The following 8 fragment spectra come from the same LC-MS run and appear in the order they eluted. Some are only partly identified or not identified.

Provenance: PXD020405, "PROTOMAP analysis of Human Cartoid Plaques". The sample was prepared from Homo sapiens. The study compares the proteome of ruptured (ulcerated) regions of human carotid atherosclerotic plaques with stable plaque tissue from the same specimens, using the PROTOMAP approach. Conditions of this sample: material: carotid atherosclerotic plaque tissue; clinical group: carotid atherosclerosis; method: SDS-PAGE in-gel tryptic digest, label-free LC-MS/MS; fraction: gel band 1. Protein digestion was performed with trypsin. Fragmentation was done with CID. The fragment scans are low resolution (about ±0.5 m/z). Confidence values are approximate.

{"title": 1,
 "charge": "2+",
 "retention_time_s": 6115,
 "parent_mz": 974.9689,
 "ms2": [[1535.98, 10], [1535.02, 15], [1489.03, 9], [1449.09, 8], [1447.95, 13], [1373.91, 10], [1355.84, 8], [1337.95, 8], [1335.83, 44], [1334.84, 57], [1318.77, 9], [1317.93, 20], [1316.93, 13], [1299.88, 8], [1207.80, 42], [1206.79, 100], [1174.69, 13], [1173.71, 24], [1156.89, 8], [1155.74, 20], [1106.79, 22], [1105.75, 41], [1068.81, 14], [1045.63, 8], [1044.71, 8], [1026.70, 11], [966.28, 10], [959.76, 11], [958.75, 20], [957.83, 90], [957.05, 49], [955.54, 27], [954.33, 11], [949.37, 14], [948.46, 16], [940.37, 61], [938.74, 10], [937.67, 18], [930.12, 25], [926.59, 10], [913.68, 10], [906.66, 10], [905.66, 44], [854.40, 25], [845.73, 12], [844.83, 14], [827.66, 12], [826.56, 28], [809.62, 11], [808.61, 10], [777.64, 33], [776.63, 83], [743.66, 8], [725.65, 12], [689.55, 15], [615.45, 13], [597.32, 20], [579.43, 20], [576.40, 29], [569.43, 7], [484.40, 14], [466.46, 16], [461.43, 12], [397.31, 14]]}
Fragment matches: 461.43 [y4+]; 576.40 [y5+]; 689.55 [y6+]; 776.63 [y7+]; 905.66 [y8+]; 1105.75 [y10+]; 1206.79 [y11+]; 1334.84 [y12+]; 1447.95 [y13+]; 1535.02 [y14+]; 615.45 [b5+]; 743.66 [b6+]; 1044.71 [b9+]; 1173.71 [b10+]; 1373.91 [b12+]; 397.31 [b3-H2O+]; 484.40 [b4-H2O+]; 826.56 [b7-H2O+]; 955.54 [b8-H2O+]; 1026.70 [b9-H2O+]; 1155.74 [b10-H2O+]; 1355.84 [b12-H2O+]; 966.28 [parent-H2O++]; 777.64 [y7+ 13C]; 827.66 [b7-H2O+ 13C]; 906.66 [y8+ 13C]; 1106.79 [y10+ 13C]; 1156.89 [b10-H2O+ 13C]; 1174.69 [b10+ 13C]; 1207.80 [y11+ 13C]; 1335.83 [y12+ 13C]; 1449.09 [y13+ 13C]; 1535.98 [y14+ 13C]
Match: ELD[Carbamidomethyl]SLQTEAESLDNTVK 45%; E[Carbamidomethyl]LDSLQTEAESLDNTVK 20%; [Carbamidomethyl]-ELDSLQTEAESLDNTVK 5%
These differ only in where the modification sits.

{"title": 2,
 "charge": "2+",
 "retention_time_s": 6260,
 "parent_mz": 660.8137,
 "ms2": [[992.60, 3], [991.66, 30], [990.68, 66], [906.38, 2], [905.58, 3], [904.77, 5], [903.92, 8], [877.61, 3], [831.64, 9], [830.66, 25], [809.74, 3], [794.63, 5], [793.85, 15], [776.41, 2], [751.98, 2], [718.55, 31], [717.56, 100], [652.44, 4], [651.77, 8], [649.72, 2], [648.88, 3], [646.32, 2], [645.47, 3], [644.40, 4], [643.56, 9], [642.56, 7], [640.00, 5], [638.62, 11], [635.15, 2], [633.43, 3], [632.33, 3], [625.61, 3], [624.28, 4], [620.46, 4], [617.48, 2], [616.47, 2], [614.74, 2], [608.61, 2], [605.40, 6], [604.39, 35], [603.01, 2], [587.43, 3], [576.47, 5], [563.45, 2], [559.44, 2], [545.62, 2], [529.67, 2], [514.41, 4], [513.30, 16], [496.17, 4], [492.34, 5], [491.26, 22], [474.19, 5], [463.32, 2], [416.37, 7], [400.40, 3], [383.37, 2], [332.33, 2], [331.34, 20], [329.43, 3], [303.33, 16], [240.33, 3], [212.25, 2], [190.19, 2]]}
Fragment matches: 329.43 [y3+]; 416.37 [y4+]; 563.45 [y5+]; 620.46 [y6+]; 717.56 [y7+]; 830.66 [y8+]; 990.68 [y9+]; 331.34 [b2+]; 491.26 [b3+]; 604.39 [b4+]; 905.58 [b7+]; 992.60 [b8+]; 190.19 [a1+]; 303.33 [a2+]; 463.32 [a3+]; 576.47 [a4+]; 877.61 [a7+]; 651.77 [parent-H2O++]; 492.34 [b3+ 13C]; 605.40 [b4+ 13C]; 718.55 [y7+ 13C]; 831.64 [y8+ 13C]; 991.66 [y9+ 13C]
Match: [Carbamidomethyl]-C[Carbamidomethyl]LC[Carbamidomethyl]LPGFSGPR 70%

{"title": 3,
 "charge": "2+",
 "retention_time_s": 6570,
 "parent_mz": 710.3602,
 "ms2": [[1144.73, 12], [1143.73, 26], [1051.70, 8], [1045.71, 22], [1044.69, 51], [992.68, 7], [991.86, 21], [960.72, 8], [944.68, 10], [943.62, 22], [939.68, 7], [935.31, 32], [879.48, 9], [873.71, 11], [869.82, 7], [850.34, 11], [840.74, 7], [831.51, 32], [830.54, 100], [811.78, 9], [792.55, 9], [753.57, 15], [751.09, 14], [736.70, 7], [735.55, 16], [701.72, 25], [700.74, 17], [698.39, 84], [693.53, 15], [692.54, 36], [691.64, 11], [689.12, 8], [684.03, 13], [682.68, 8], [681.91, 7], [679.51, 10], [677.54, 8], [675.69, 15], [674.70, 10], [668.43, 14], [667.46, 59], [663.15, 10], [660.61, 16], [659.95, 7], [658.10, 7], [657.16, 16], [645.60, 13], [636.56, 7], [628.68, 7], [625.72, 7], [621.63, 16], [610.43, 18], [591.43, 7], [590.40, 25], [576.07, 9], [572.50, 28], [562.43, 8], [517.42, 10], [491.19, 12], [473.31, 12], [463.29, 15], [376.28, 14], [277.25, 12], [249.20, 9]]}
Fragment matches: 463.29 [y4+]; 610.43 [y5+]; 667.46 [y6+]; 830.54 [y7+]; 943.62 [y8+]; 1044.69 [y9+]; 1143.73 [y10+]; 277.25 [b2+]; 590.40 [b5+]; 753.57 [b6+]; 572.50 [b5-H2O+]; 735.55 [b6-H2O+]; 792.55 [b7-H2O+]; 939.68 [b8-H2O+]; 562.43 [a5+]; 376.28 [y3+ or b3+]; 701.72 [parent-H2O++]; 591.43 [b5+ 13C]; 668.43 [y6+ 13C]; 736.70 [b6-H2O+ 13C]; 831.51 [y7+ 13C]; 944.68 [y8+ 13C]; 1045.71 [y9+ 13C]; 1144.73 [y10+ 13C]
Match: YLVTLYGFSD[Carbamidomethyl]GK 70%

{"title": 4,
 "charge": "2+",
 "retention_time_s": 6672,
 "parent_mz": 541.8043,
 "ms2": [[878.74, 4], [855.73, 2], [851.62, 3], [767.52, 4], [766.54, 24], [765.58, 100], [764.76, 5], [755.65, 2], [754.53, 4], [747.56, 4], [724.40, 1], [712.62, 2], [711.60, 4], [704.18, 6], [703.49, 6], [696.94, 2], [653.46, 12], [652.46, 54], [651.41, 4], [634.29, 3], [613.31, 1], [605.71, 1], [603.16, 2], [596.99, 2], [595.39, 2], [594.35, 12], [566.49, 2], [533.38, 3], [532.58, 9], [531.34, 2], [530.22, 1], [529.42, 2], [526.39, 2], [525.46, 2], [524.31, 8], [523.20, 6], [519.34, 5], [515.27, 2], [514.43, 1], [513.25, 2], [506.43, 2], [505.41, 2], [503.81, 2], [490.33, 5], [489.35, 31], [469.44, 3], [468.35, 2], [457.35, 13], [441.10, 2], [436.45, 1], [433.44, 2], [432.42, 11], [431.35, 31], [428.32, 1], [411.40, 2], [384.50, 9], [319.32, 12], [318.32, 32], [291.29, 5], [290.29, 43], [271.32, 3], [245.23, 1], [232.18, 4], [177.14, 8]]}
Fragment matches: 232.18 [y2+]; 319.32 [y3+]; 432.42 [y4+]; 489.35 [y5+]; 652.46 [y6+]; 765.58 [y7+]; 878.74 [y8+]; 318.32 [b2+]; 431.35 [b3+]; 594.35 [b4+]; 651.41 [b5+]; 851.62 [b7+]; 177.14 [a1+]; 290.29 [a2+]; 566.49 [a4+]; 532.58 [parent-H2O++]; 433.44 [y4+ 13C]; 490.33 [y5+ 13C]; 595.39 [b4+ 13C]; 653.46 [y6+ 13C]; 766.54 [y7+ 13C]
Match: [Carbamidomethyl]-FLLYGLSGR 70%

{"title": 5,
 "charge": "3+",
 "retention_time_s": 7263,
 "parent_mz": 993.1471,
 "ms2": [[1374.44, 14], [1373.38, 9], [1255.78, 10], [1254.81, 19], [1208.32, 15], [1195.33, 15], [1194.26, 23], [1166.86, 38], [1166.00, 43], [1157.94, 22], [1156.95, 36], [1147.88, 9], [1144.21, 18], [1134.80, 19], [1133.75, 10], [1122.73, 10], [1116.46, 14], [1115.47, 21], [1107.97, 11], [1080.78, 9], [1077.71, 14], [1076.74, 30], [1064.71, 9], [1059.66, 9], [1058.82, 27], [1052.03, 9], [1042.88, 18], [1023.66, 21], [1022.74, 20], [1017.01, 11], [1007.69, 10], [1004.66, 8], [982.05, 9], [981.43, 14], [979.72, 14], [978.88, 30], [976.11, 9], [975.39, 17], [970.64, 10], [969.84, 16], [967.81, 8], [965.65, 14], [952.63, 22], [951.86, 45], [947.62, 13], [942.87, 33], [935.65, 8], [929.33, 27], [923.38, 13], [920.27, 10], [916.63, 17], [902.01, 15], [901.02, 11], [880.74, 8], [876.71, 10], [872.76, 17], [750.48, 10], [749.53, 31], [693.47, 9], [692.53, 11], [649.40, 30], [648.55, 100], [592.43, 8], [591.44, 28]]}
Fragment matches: 648.55 [y5+]; 749.53 [y6+]; 935.65 [y8+]; 1022.74 [y9+]; 951.86 [y17++]; 876.71 [b9+]; 947.62 [b10+]; 1076.74 [b11+]; 872.76 [b17++]; 929.33 [b18++]; 978.88 [b19++]; 1115.47 [b22++]; 1166.00 [b23++]; 1004.66 [y9-H2O+]; 942.87 [y17-H2O++]; 1156.95 [b23-H2O++]; 649.40 [y5+ 13C]; 750.48 [y6+ 13C]; 1077.71 [b11+ 13C]
Match: TISATATTEAEPEVDNLLVSDATPD[Carbamidomethyl]GFR 15%; TISATATTEAEPEVDNLLVSD[Carbamidomethyl]ATPDGFR 10%
These differ only in where the modification sits.

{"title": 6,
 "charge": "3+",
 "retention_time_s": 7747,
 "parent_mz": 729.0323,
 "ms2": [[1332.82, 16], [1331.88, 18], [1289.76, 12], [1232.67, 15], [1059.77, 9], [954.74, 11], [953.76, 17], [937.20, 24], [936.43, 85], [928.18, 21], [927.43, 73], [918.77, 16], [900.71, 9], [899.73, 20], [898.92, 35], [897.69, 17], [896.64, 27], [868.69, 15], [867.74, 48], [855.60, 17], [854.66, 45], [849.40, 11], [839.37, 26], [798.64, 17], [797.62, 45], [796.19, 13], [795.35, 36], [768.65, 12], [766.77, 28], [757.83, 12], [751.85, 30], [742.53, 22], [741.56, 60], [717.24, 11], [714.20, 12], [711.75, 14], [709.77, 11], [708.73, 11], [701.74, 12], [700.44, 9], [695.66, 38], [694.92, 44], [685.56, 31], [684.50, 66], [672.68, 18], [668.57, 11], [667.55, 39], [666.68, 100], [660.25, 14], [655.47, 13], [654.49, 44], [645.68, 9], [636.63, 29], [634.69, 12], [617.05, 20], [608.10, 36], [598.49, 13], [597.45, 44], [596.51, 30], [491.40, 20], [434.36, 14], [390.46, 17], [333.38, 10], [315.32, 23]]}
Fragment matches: 333.38 [y2+]; 390.46 [y3+]; 491.40 [y4+]; 654.49 [y5+]; 741.56 [y6+]; 854.66 [y7+]; 953.76 [y8+]; 660.25 [y11++]; 709.77 [y12++]; 795.35 [y14++]; 936.43 [y17++]; 315.32 [b2+]; 596.51 [b5+]; 768.65 [b7+]; 867.74 [b8+]; 1232.67 [b11+]; 617.05 [b11++]; 1331.88 [b12+]; 666.68 [b12++]; 766.77 [b14++]; 898.92 [b16++]; 927.43 [b17++]; 608.10 [b11-H2O++]; 714.20 [b13-H2O++]; 655.47 [y5+ 13C]; 742.53 [y6+ 13C]; 855.60 [y7+ 13C]; 868.69 [b8+ 13C]; 954.74 [y8+ 13C]; 1332.82 [b12+ 13C]
Match: WQPAIATVDSYVISYTGE[Carbamidomethyl]K 60%; WQPAIATVD[Carbamidomethyl]SYVISYTGEK 10%
These differ only in where the modification sits.

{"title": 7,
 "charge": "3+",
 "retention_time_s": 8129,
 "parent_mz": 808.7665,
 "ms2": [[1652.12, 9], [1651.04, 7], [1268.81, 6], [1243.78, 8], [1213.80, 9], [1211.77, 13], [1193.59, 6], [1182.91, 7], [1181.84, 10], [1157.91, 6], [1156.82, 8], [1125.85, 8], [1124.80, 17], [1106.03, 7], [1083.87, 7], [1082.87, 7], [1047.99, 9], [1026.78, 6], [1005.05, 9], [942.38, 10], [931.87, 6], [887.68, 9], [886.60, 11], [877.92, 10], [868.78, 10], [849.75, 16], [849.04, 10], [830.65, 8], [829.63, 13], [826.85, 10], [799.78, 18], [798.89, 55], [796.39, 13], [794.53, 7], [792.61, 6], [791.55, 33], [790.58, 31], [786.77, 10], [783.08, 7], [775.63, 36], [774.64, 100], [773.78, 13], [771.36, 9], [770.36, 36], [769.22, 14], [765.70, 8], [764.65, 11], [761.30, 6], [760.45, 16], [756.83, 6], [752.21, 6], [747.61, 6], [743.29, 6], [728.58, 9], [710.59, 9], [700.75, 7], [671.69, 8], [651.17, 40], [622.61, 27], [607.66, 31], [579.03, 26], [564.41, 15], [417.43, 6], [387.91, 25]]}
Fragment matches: 417.43 [y4+]; 564.41 [y5+]; 774.64 [y7+]; 387.91 [y7++]; 887.68 [y8+]; 1213.80 [y11+]; 607.66 [y11++]; 651.17 [y12++]; 700.75 [y13++]; 798.89 [y15++]; 849.04 [y16++]; 877.92 [y17++]; 942.38 [y18++]; 1106.03 [y21++]; 671.69 [b6+]; 728.58 [b7+]; 829.63 [b8+]; 1124.80 [b11+]; 1211.77 [b12+]; 1651.04 [b16+]; 868.78 [y17-H2O++]; 710.59 [b7-H2O+]; 760.45 [b15-H2O++]; 775.63 [y7+ 13C]; 830.65 [b8+ 13C]; 1652.12 [b16+ 13C]
Match: TIVDLEGTPVVSPD[Carbamidomethyl]GLPLFGQGR 45%; TIVDLE[Carbamidomethyl]GTPVVSPDGLPLFGQGR 15%; TIVD[Carbamidomethyl]LEGTPVVSPDGLPLFGQGR 10%
These differ only in where the modification sits.

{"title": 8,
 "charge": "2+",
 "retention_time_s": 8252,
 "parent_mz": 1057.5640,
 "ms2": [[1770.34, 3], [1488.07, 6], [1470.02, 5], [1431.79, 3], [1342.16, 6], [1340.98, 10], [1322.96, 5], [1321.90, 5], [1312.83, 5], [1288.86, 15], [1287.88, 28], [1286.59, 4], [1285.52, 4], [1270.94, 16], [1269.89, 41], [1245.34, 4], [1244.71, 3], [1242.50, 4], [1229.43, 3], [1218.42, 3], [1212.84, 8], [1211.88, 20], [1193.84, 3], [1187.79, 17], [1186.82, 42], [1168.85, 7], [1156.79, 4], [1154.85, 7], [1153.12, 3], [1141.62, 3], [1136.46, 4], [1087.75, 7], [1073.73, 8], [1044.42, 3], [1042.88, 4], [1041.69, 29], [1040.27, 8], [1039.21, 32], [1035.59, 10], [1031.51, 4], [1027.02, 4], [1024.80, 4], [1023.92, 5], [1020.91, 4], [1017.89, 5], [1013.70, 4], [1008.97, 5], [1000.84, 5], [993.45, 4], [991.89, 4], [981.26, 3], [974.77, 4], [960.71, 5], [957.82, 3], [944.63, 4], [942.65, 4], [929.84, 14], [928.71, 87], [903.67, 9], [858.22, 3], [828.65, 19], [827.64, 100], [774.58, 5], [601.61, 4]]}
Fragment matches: nothing assigned
Match: no confident match